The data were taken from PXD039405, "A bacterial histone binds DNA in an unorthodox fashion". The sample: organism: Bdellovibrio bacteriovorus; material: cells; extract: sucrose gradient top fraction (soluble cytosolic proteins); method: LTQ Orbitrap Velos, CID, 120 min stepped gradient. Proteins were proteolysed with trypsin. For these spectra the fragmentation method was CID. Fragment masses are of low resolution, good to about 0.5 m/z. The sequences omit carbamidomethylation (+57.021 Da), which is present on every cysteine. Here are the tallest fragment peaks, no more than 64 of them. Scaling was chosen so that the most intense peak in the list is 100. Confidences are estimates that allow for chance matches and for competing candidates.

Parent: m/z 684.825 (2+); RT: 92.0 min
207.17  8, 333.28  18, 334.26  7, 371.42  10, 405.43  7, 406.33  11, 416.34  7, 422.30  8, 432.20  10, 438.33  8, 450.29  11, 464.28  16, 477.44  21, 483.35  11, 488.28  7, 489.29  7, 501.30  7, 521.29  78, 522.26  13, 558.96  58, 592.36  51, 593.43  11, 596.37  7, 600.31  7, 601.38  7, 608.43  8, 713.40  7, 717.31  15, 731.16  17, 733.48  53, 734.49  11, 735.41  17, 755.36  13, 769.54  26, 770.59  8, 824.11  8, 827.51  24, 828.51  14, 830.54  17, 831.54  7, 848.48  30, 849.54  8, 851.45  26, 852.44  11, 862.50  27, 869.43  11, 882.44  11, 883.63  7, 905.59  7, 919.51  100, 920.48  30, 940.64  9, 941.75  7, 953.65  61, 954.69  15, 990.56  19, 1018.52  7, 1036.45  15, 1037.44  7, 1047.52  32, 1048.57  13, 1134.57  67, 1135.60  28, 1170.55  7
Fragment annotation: 333.28 y3 | 464.28 y4 | 521.29 y5 | 733.48 y7 | 862.50 y8 | 919.51 y9 | 990.56 y10 | 1047.52 y11 | 1134.57 y12 | 450.29 b5 | 735.41 b8 | 848.48 b9 | 905.59 b10 | 1036.45 b11 | 558.96 y12-H2O^2+ | 432.20 b5-H2O | 717.31 b8-H2O | 830.54 b9-H2O | 1018.52 b11-H2O | 207.17 a2 | 422.30 a5 | 522.26 y5 iso1 | 734.49 y7 iso1 | 831.54 b9-H2O iso1 | 849.54 b9 iso1 | 920.48 y9 iso1 | 1037.44 b11 iso1 | 1048.57 y11 iso1 | 1135.60 y12 iso1
Best candidate: AYSGAGEVLGMADK
ID confidence: 0.99
Alternative assignments: none
Mods: none | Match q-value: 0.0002 | Precursor neutral mass: 1367.635 Da